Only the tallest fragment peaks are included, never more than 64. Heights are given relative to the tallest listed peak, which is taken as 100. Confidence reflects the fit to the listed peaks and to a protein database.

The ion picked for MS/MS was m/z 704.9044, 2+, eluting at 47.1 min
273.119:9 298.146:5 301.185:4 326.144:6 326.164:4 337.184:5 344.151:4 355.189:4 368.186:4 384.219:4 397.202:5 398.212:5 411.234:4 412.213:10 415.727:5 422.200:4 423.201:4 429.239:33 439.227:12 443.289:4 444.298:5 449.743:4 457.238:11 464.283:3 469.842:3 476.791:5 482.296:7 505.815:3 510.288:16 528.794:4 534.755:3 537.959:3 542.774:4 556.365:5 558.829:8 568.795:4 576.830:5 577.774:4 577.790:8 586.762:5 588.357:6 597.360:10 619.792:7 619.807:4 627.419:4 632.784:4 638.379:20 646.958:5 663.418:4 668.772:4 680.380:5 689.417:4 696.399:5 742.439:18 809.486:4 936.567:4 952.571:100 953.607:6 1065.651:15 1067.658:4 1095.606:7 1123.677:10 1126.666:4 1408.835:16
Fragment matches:
- y4, 443.289
- y5 +L, 556.365
- y6 +A, 627.419
- y7 +D, 742.439
- y9 +PL, 952.571
- y9²⁺, 476.791
- y10 +L, 1065.651
- y12²⁺ +AG, 597.360
- b5, 344.151
- b6 +L, 457.238
- y12-H2O²⁺, 588.357
- b5-H2O, 326.144
- b6-H2O, 439.227
- a6, 429.239
- parent-NH3²⁺, 696.399
- internal PLDA, 397.202
- internal PLDAL, 510.288
- internal PLDALK, 638.379
Likeliest peptide: AGSAGLPLDALKPAK (0.90)
Modifications: none
Chemical formula: C63H109N17O19
Explained intensity: 54%
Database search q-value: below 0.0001
Organism: Bos taurus
Neutral mass: 1407.794 Da

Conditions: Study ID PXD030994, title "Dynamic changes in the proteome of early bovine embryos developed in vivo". The sample under study is from Bos taurus. Recorded for this sample: strain: Holstein (donor dams); material: pooled embryos; setting: developed in vivo; time: blastocyst. Protein digestion was performed with trypsin. Instrument | timsTOF Pro.